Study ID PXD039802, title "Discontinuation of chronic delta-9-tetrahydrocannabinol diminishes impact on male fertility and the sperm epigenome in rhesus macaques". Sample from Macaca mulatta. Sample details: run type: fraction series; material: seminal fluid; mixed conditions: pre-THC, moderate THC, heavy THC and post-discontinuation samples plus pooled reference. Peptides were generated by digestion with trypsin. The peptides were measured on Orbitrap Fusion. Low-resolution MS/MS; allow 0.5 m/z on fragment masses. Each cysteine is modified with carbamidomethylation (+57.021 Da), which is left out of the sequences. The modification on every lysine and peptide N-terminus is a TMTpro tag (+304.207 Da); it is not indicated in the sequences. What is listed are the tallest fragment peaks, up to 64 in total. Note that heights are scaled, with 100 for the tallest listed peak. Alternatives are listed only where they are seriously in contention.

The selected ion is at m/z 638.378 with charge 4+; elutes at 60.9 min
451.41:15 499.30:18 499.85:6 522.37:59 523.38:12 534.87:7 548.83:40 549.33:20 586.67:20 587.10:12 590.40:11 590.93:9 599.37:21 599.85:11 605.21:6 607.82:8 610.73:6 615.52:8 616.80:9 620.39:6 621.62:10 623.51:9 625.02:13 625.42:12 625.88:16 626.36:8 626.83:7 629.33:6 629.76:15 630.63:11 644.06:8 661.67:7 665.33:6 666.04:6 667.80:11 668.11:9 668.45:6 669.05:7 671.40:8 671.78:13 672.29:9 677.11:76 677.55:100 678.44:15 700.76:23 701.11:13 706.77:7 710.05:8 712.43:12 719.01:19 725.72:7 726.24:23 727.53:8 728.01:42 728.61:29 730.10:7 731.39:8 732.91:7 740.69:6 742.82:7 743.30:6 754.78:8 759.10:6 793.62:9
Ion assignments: {"y1 +K": 451.41, "y2 +A": 522.37, "y3 +V": 621.62, "y5 +DG": 793.62, "y8++ +AGK": 677.55, "y9++ +T": 728.01, "b8++": 548.83, "b9++ +T": 599.37}
What it could be:
* HVGDLGNVTAGKDGVAK	almost certain
Modified residues: only the fixed ones; Formula: C93[13C]21H191N25[15N]6O33; Monoisotopic mass: 2549.4747 Da; Explained intensity: 31%; Bond coverage: 6 of 16; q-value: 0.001